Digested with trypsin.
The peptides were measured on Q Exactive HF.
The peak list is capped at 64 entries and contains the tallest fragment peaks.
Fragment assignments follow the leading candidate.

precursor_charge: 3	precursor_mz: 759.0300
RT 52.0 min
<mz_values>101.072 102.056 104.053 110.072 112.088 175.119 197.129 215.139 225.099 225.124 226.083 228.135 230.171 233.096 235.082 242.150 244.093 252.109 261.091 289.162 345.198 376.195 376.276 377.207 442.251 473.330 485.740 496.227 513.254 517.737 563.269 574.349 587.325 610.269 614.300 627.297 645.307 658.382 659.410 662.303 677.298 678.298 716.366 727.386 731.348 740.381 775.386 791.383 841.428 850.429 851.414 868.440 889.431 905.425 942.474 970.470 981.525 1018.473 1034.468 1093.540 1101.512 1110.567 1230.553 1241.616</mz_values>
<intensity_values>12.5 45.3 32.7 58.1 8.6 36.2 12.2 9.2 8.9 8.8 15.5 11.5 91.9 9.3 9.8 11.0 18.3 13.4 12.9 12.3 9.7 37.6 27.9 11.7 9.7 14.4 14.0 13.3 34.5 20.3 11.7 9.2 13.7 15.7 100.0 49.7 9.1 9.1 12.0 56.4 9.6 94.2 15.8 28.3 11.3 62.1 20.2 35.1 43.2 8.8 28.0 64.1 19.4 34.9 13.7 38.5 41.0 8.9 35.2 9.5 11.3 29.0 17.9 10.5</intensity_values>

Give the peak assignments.
101.072 immonium Q, 102.056 immonium E, 104.053 immonium M, 110.072 immonium H, 112.088 immonium R-NH3, 175.119 y(1), 225.099 int. HS, 226.083 int. NE-H2O, 228.135 int. LN, 230.171 intact tag, 233.096 int. EM-CO, 242.150 int. IQ, 244.093 int. NE, 252.109 int. NH, 261.091 int. EM, 289.162 y(2), 376.195 y(3), 377.207 b(1), 442.251 b(2)-CH4SO, 496.227 y(4)-NH3, 513.254 y(4), 563.269 b(3), 610.269 y(5)-NH3, 614.300 b(4)-CH4SO, 627.297 y(5), 678.298 b(4), 727.386 b(5)-CH4SO, 740.381 y(6), 791.383 b(5), 841.428 b(6)-CH4SO, 850.429 y(7)-H2O, 851.414 y(7)-NH3, 868.440 y(7), 905.425 b(6), 970.470 b(7)-CH4SO, 981.525 y(8), 1034.468 b(7), 1093.540 y(9)-NH3, 1101.512 b(8)-CH4SO, 1110.567 y(9), 1230.553 b(9)-CH4SO, 1241.616 y(10)

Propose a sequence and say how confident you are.
#1 (+229.16)-M(+15.99)EGDLNEMEIQLNHSNR	0.99

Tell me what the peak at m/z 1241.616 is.
You are looking at y(10) at m/z 1241.616, which corresponds to the last 10 residues (MEIQLNHSNR), charge 1+.

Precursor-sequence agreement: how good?
The calculated m/z comes out at 759.0263, for an error of +4.8 ppm.

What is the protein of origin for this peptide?
Myosin-2 (Myh2, G3UW82), residues 1625 to 1641; number of other genes with the same peptide: 1.

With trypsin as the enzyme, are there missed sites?
No, none.